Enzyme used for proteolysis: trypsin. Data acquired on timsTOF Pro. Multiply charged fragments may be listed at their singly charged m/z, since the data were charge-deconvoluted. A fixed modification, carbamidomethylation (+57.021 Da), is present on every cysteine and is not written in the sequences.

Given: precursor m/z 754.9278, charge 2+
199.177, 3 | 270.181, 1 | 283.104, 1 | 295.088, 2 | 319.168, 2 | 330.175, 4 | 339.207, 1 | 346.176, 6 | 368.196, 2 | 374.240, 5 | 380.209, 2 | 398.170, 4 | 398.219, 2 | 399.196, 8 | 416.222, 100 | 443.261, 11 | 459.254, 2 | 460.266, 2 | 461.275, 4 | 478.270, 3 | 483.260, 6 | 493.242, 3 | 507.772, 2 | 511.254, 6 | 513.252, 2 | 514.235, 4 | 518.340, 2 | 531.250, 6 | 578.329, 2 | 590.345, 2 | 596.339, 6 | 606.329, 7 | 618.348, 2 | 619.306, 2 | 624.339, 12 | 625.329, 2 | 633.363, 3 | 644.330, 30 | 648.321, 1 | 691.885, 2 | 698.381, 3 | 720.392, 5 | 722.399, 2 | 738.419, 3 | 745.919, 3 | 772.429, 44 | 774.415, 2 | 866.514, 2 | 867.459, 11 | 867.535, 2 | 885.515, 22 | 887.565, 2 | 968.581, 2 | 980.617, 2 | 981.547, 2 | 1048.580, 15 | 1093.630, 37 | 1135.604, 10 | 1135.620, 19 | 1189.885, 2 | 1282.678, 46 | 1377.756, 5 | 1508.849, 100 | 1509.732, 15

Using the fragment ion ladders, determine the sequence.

The precursor ion (m/z 754.9278, charge 2+) has a neutral mass of 1507.841 Da.

We read the y series from the C-terminus, starting from water plus a proton (19.018):
y ion 319.168: +300.150 = unidentified residues
y ion 416.222: +97.054 = P
y ion 531.250: +115.028 = D
y ion 644.330: +113.080 = L/I
y ion 772.429: +128.099 = K
y ion 885.515: +113.086 = L/I
y ion 1048.580: +163.065 = Y
y ion 1135.604: +87.024 = S
y ion 1282.678: +147.074 = F
Spacing between the final y ion and MH+: 226.17 = a gap consistent with L/I + L/I

b fragments, read from the N-terminus, starting with one proton (1.007):
b ion 374.240: +373.233 = unidentified residues
b ion 461.275: +87.035 = S
b ion 624.339: +163.064 = Y
b ion 1093.630: +469.291 = unidentified residues

The steps fix [226.17]FSYLKLDP[300.150], where a mass stands for residues that they leave open. L = Leu or Ile.

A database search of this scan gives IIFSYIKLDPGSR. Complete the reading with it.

The gap of 226.17 is II, calculated 226.168.
The gap of 300.150 is GSR, calculated 300.155.
The whole peptide comes to 1507.840 Da, against 1507.841 measured.

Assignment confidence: 99%
Peak assignments:
  319.168 y(3)
  416.222 y(4)
  531.250 y(5)
  644.330 y(6)
  772.429 y(7)
  885.515 y(8)
  443.261 y(8)++
  1048.580 y(9)
  1135.604 y(10)
  1282.678 y(11)
  698.381 y(12)++
  374.240 b(3)
  461.275 b(4)
  624.339 b(5)
  1093.630 b(9)
  398.219 y(4)-H2O
  399.196 y(4)-NH3
  1377.756 y(12)-H2O
  606.329 b(5)-H2O
  199.177 a(2)
  596.339 a(5)
  745.919 prec-H2O++
  1508.849 prec
  398.170 int. FSY
  511.254 int. IFSY